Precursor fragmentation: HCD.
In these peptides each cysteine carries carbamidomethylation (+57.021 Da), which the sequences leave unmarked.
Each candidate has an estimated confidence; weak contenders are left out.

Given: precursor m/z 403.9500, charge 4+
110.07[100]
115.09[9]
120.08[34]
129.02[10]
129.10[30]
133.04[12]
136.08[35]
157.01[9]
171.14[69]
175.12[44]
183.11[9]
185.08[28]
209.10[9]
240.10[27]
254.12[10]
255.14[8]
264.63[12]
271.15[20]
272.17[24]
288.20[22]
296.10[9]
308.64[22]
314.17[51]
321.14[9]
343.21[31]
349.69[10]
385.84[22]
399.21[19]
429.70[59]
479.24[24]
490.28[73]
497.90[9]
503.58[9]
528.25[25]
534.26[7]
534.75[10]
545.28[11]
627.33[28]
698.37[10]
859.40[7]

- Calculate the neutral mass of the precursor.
  Evaluating 4 × (m/z − 1.00728) gives 1611.771 Da.

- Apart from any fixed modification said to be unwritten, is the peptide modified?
  The answer is no.

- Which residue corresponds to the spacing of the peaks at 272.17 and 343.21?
  The gap is 71.04, which matches alanine (A), residue mass 71.04.

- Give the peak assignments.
  y1 +R (175.12) | y2 +P (272.17) | y3 +A (343.21) | y4 +F (490.28) | y5 +H (627.33) | y5^2+ (314.17) | y6 +A (698.37) | y6^2+ (349.69) | y7^2+ +C (429.70) | y8^2+ +V (479.24) | b2 +NR (271.15) | b3 +Q (399.21) | b4 +E (528.25) | b4^2+ (264.63) | y2-NH3 (255.14) | y9-NH3^2+ (534.75) | b2-NH3 (254.12) | internal AH (209.10) | imm. H (110.07) | imm. F (120.08) | imm. C(cam) (133.04)

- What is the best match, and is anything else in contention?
  NRQEQVCAHFAPR [almost certain]

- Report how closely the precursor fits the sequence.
  Since the calculated m/z is 403.9495, the error works out to +1.3 ppm.

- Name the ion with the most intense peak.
  The annotation at m/z 110.07 is imm. H, which stands for the immonium ion of histidine.

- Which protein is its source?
  Adhesion G protein-coupled receptor B2 (ADGRB2, O60241), residues 84 to 96.

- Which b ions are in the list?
  b2, b3 and b4.